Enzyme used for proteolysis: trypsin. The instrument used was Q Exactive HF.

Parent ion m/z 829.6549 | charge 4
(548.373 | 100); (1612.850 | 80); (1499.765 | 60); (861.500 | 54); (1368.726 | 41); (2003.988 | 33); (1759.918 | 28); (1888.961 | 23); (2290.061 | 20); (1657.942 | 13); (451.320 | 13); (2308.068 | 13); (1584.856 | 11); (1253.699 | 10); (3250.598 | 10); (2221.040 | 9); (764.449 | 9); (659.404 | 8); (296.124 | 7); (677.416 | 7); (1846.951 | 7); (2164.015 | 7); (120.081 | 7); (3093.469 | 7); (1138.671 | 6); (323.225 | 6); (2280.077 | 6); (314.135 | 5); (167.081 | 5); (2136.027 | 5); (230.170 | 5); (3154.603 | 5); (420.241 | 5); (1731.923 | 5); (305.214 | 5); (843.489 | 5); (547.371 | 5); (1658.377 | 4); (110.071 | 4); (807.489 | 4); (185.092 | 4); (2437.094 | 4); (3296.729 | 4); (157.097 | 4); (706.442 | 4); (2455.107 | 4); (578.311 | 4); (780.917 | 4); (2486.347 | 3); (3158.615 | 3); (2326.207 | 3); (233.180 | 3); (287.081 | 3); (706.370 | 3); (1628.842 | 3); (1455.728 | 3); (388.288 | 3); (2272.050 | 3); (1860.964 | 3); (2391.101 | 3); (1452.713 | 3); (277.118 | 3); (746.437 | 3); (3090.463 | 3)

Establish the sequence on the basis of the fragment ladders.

Precursor m/z 829.6549, charge 4+, neutral mass 3314.590 Da.

y series, C-terminal end first, starting from the mass of water plus a proton (19.018):
y1 451.320: +432.302 = K(+304.21)
y2 548.373: +97.053 = P
y3 677.416: +129.043 = E
y4 764.449: +87.033 = S
y5 861.500: +97.051 = P
The last y ion falls 2454.10 short of MH+, which corresponds to residues left unassigned

b series (read from the N-terminus; start 1.007, a proton):
b1 420.241: +419.234 = D with the terminal +304.21
b3 578.311: +158.070 = possibly A + S, or G + T
b4 706.370: +128.059 = Q
b5 1138.671: +432.301 = K(+304.21)
b6 1253.699: +115.028 = D
b7 1368.726: +115.027 = D
b8 1499.765: +131.039 = M
b9 1612.850: +113.085 = L/I
b10 1759.918: +147.068 = F
b11 1888.961: +129.043 = E
b12 2003.988: +115.027 = D
b13 2164.015: +160.027 = C(+57.02)
b14 2221.040: +57.025 = G
b15 2308.068: +87.028 = S
b16 2455.107: +147.039 = M(+15.99)

That gives (tmtpro)-D(158.070 Da)QK(tmtpro)DDMLFEDC(cam)GSM(ox)PSEPK(tmtpro); these steps do not settle the rest. I and L are not distinguished.

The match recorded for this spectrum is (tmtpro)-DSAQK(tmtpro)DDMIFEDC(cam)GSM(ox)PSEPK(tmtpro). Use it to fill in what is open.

158.070 = SA (calculated 158.069)
Total: 3314.593 Da calculated, 3314.590 Da from the precursor.

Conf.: 99%
Assignments: 120.08 imm F, 157.10 int(PS-CO), 167.08 int(PS-H2O), 185.09 int(PS), 277.12 int(FE), 296.12 int(PSE-H2O), 305.21 intact tag, 314.14 int(PSE), 420.24 b1, 451.32 y1, 548.37 y2, 578.31 b3, 659.40 y3-H2O, 677.42 y3, 706.37 b4, 746.44 y4-H2O, 764.45 y4, 843.49 y5-H2O, 861.50 y5, 1138.67 b5, 1253.70 b6, 1368.73 b7, 1499.77 b8, 1584.86 a9, 1612.85 b9, 1731.92 a10, 1759.92 b10, 1860.96 a11, 1888.96 b11, 2003.99 b12, 2136.03 a13, 2164.02 b13, 2221.04 b14, 2280.08 a15, 2290.06 b15-H2O, 2308.07 b15, 2391.10 b16-CH4SO, 2437.09 b16-H2O, 2455.11 b16